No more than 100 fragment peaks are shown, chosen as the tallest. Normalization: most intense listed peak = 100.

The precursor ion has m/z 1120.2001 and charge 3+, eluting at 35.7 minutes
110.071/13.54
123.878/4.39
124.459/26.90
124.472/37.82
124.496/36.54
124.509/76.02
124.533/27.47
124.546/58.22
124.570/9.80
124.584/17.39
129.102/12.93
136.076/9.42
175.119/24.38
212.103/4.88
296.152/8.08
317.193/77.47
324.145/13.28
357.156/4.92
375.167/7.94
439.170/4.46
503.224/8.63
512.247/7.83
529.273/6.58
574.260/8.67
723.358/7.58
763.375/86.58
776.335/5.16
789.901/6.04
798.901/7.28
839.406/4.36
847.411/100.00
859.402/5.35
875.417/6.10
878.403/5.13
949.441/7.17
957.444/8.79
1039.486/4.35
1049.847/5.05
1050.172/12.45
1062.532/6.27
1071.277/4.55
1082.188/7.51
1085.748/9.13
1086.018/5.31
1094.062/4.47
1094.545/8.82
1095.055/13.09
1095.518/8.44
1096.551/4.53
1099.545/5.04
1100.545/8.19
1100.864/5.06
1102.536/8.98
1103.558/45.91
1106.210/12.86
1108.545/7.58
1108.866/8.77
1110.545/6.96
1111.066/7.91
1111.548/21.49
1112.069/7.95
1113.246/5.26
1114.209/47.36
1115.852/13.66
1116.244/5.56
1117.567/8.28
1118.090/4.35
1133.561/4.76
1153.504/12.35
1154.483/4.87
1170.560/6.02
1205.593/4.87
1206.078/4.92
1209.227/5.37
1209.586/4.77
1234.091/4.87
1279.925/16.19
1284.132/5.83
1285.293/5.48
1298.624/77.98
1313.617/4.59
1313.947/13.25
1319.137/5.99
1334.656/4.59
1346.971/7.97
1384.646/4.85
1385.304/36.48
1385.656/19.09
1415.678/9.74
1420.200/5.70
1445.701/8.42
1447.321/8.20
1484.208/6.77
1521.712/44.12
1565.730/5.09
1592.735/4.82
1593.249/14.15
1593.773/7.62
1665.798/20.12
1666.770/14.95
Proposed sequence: NPYQAMAVYDRLRDGYPGSAALADAYPDAAR [near certain]
Modified residues: none | Calculated mass: 3357.5837 Da | Share of listed intensity explained: 51% | Protein match: Uncharacterized protein (Amuc_1473, B2UL22) | Location: 173-203 | Species: Akkermansia muciniphila | Order not shown by the fragments: M6-A7, Y9-D10, R11-R13, G15-Y16, P17-A20, A25-Y26, P27-D28
What each peak is: 175.12 y1, 317.19 y3, 529.27 y5, 763.38 y7, 878.40 y8, 949.44 y9, 1062.53 y10, 1133.56 y11, 1445.70 y15, 723.36 y15²⁺, 1665.80 y17, 1103.56 y21²⁺, 1082.19 y30³⁺, 212.10 b2, 375.17 b3, 503.22 b4, 574.26 b5, 776.34 b7, 875.42 b8, 1153.50 b10, 789.90 b13²⁺, 847.41 b14²⁺, 957.44 b16²⁺, 1205.59 b22²⁺, 1298.62 b24²⁺, 1415.68 b26²⁺, 1521.71 b28²⁺, 1592.74 b30²⁺, 512.25 y5-NH3, 1094.55 y21-H2O²⁺, 1095.06 y21-NH3²⁺, 1234.09 y23-NH3²⁺, 1319.14 y25-NH3²⁺, 1384.65 y26-NH3²⁺, 1420.20 y27-NH3²⁺, 1484.21 y28-NH3²⁺, 1565.73 y29-NH3²⁺, 357.16 b3-H2O, 1114.21 prec-H2O³⁺, 136.08 imm. Y, 1593.25 b30²⁺ 13C

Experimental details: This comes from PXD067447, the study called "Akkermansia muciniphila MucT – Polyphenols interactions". The sample material stems from Akkermansia muciniphila ATCC BAA-835. Sample details: strain: MucT (ATCC BAA-835); material: cells; medium: basal medium; treatment: vehicle control; time: 21 h. Cleavage enzyme: trypsin. MS2 spectra: HCD, acquired on Orbitrap Exploris 480.